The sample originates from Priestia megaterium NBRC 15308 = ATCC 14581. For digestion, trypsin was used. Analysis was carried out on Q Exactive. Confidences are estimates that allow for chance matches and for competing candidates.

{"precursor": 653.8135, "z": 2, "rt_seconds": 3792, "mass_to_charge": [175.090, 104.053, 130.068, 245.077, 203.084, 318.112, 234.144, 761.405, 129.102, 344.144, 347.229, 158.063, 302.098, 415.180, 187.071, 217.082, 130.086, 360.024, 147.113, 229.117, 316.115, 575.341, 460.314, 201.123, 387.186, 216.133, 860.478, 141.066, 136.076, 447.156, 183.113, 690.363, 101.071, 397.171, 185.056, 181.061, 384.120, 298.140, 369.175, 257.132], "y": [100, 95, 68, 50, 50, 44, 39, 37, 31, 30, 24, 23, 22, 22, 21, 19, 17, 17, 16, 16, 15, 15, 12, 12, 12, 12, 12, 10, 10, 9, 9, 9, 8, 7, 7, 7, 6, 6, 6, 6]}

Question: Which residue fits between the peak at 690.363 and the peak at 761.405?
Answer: Here the gap is 71.042, a match for alanine (A) with its residue mass of 71.037.

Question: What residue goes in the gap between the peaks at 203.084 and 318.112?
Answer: The spacing of 115.028 matches aspartate (D), whose residue mass is 115.027.

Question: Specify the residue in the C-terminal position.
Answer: That is lysine (K).

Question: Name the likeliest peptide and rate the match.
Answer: MADEVADDLLSK - 99%

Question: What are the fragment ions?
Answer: 175.090 (a2), 104.053 (immonium M), 245.077 (int. DE), 203.084 (b2), 318.112 (b3), 234.144 (y2), 761.405 (y7), 129.102 (y1-18), 344.144 (int. DEV), 347.229 (y3), 302.098 (int. ADD), 415.180 (int. ADEV), 187.071 (int. AD), 217.082 (int. DE-28), 130.086 (y1-17), 147.113 (y1), 229.117 (int. EV), 316.115 (int. ADE), 575.341 (y5), 460.314 (y4), 201.123 (int. LS), 216.133 (y2-18), 860.478 (y8), 447.156 (b4), 183.113 (int. LS-18), 690.363 (y6)

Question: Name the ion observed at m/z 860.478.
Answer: m/z 860.478 is labelled y8, which refers to the last 8 residues (VADDLLSK), charge 1+.

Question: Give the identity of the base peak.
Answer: mz=175.090; ion=a2; description=the first 2 residues (MA), charge 1+, minus CO